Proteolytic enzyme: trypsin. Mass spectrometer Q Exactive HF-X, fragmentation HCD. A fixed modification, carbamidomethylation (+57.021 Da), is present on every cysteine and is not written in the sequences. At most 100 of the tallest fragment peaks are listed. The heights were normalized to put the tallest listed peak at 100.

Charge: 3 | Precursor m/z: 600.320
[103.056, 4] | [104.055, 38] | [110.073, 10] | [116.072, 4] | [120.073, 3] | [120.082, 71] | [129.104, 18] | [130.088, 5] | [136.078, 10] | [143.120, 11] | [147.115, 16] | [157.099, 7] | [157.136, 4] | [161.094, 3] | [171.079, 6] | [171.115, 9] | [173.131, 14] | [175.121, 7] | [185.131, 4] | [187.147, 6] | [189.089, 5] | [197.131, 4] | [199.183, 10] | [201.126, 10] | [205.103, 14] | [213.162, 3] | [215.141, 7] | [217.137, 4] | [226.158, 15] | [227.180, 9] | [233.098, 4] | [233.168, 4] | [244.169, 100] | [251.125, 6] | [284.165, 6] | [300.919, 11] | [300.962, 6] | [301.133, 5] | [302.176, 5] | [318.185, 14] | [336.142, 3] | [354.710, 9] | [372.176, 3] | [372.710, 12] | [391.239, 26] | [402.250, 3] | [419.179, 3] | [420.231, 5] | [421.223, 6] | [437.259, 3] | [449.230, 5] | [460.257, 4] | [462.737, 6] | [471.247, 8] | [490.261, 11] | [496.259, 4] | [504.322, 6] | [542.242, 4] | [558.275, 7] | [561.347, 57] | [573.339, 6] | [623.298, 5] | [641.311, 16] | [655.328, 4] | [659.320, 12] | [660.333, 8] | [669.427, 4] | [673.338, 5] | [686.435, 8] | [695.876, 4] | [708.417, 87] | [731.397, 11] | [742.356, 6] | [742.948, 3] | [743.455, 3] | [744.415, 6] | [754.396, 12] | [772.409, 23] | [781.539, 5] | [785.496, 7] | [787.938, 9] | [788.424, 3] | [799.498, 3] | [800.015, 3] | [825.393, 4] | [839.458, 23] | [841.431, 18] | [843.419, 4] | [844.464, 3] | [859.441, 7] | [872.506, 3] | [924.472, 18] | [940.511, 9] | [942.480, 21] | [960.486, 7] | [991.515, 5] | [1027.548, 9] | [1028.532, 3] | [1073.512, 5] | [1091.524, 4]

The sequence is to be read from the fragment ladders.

For precursor m/z 600.320 and charge 3+: neutral mass 1797.938 Da.

y ions read from the C-terminal end; the starting point is water plus a proton (19.018):
y1 147.115: +128.097 = K
y2 244.169: +97.054 = P
y3 391.239: +147.070 = F
y4 504.322: +113.083 = L/I
y5 561.347: +57.025 = G
y6 708.417: +147.070 = F
y7 839.458: +131.041 = M
y8 940.511: +101.053 = T
y9 1027.548: +87.037 = S
Whole peptide (MH+) minus the last y ion: 771.40 = an unassigned stretch

The b ladder begins at 1.007 (a proton) and is read from the N-terminus:
b2 171.115: +170.108 = a gap (could be A + V, or G + L/I, in either order)
b4 471.247: +300.132 = a gap (could be H + Y, or N + W, in either order)
b5 558.275: +87.028 = S
b6 659.320: +101.045 = T
b7 772.409: +113.089 = L/I
b8 859.441: +87.032 = S
b9 960.486: +101.045 = T
b10 1091.524: +131.038 = M

That gives <gap 170.108><gap 300.132>STLSTMFGLFPK; these steps do not settle the rest. Mass does not tell L from I, so L stands for either.

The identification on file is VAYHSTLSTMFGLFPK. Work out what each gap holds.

VA weighs 170.106, for the gap of 170.108.
YH weighs 300.122, for the gap of 300.132.
The peptide's calculated mass is 1797.912 Da.

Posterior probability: 99%
Explained peaks: y2 at 244.169; y6 at 708.417; immonium F at 120.082; y5 at 561.347; immonium M at 104.055; y3 at 391.239; y7 at 839.458; b7 at 772.409; b9-H2O at 942.480; b8-H2O at 841.431; y1-H2O at 129.104; y1 at 147.115; b6-H2O at 641.311; y2-H2O at 226.158; internal-TM-CO at 205.103; internal-FGL at 318.185; internal-LS-CO at 173.131; b6 at 659.320; b7-H2O at 754.396; a2 at 143.120; immonium Y at 136.078; immonium H at 110.073; internal-LS at 201.126; b2 at 171.115; y6++ at 354.710; y8 at 940.511; y9 at 1027.548; b4 at 471.247; b8 at 859.441; b9 at 960.486; b5 at 558.275; internal-TL at 215.141; b8-H2O++ at 421.223; internal-STL-H2O at 284.165; internal-TL-CO at 187.147; internal-ST-H2O at 171.079; a7 at 744.415; y4 at 504.322; internal-ST at 189.089; y1-NH3 at 130.088; internal-STL at 302.176; internal-YH at 301.133; b10-H2O at 1073.512; internal-MFGL at 449.230; y7++ at 420.231; internal-TL-H2O at 197.131; b10 at 1091.524; internal-TM at 233.098; internal-MFG at 336.142; internal-ST-CO at 161.094